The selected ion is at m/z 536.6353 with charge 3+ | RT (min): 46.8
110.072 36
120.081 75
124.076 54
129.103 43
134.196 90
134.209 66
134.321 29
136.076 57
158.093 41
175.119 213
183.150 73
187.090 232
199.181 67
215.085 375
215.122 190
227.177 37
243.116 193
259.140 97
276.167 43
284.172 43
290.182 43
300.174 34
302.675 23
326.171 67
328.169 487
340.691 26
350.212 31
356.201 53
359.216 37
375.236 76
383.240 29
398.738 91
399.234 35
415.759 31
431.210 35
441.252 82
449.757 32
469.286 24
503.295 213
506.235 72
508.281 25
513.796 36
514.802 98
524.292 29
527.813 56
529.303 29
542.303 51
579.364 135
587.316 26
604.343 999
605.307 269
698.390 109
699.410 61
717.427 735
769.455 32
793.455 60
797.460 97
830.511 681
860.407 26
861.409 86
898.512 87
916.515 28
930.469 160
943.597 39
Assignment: RYE(+57.02)VPIDVPVVHK
Chance of being right: 30%
Runners-up: (+57.02)-RYEVPIDVPVVHK, 10%; another sequence or form, 60%
Precursor neutral mass: 1606.884 Da
Fragment matches, taking the likeliest candidate: b4 = 605.307, b7 = 930.469, y5 = 579.364, b3 = 506.235, y7 = 793.455, imm(Y) = 136.076, y1-18 = 129.103, y5(2+) = 290.182, y2 = 284.172, imm(H) = 110.072, y3 = 383.240

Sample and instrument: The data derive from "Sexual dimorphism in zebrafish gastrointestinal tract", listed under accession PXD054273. The sample analysed here came from Danio rerio. Recorded for this sample: material: gastrointestinal tract. Digested with trypsin. Acquired on Q Exactive HF with HCD.